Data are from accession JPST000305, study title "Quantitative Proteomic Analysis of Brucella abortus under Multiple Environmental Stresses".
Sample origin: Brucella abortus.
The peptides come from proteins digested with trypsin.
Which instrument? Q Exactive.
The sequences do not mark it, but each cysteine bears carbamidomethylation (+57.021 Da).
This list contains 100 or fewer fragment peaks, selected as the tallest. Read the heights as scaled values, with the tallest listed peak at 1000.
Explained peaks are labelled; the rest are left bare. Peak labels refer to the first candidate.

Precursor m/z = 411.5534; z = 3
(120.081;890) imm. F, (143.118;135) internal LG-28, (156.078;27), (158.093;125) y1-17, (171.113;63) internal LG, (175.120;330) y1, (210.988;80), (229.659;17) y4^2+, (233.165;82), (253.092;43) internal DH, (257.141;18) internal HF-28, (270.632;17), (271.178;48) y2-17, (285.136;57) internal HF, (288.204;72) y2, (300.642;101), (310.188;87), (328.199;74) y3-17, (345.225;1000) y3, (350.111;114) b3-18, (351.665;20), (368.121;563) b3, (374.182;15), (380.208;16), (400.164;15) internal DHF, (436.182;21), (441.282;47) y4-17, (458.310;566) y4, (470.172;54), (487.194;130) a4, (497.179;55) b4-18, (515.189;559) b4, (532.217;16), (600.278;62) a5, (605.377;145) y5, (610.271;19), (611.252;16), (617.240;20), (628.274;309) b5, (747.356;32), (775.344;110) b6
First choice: DDHFIFLGLR
ID confidence: near certain
Modified residues: none
Chemical formula: C58H85N15O15
Intensity explained: 90%
Backbone bonds with an ion: 7 of 9
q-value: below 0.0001
Source protein: Uncharacterized protein (BruAb1_1798, Q57B70)
Position in protein: 228-237
Neutral mass: 1231.638 Da
Order not shown by the fragments: D1-H3